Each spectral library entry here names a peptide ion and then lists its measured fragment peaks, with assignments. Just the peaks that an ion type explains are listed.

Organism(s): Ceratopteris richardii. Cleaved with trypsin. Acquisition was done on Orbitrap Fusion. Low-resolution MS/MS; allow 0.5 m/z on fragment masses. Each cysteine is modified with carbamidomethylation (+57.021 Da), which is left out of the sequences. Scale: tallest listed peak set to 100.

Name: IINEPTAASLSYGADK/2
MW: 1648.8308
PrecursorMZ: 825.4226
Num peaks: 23
244.14 4 y2-H2O
341.13 4 b3
470.22 13 b4
553.11 9 y5
640.29 17 y6 or a6
739.41 6 b7
753.45 8 y7
792.55 8 b8-H2O
810.47 15 b8
840.44 14 y8
911.19 21 y9
912.29 8 y9 isotope
982.43 8 y10
983.50 4 y10 isotope
1010.54 7 b10
1162.63 11 y12-H2O
1180.52 100 y12
1181.58 56 y12 isotope
1292.57 4 y13-NH3
1309.49 13 y13
1310.51 10 y13 isotope
1423.56 19 y14
1424.53 8 y14 isotope
Conf.: secure

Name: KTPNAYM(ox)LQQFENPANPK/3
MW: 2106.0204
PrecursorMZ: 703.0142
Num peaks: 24
244.10 13 y2
358.24 4 y3
526.30 16 y5
532.28 19 b9²⁺
596.33 18 b10²⁺
640.31 24 y6
641.18 3 y6 isotope
643.37 7 y11²⁺
669.89 21 b11²⁺
675.37 6 b6
769.32 24 y7
770.40 10 y7 isotope
791.53 18 b13²⁺
875.41 20 b15²⁺
916.46 22 y8
923.61 27 b16-H2O²⁺
932.50 100 b16²⁺
935.42 9 b8
936.37 5 b8 isotope
939.58 16 y16²⁺
1044.47 21 y9
1063.51 13 b9
1064.43 8 b9 isotope
1191.48 4 b10
Conf.: secure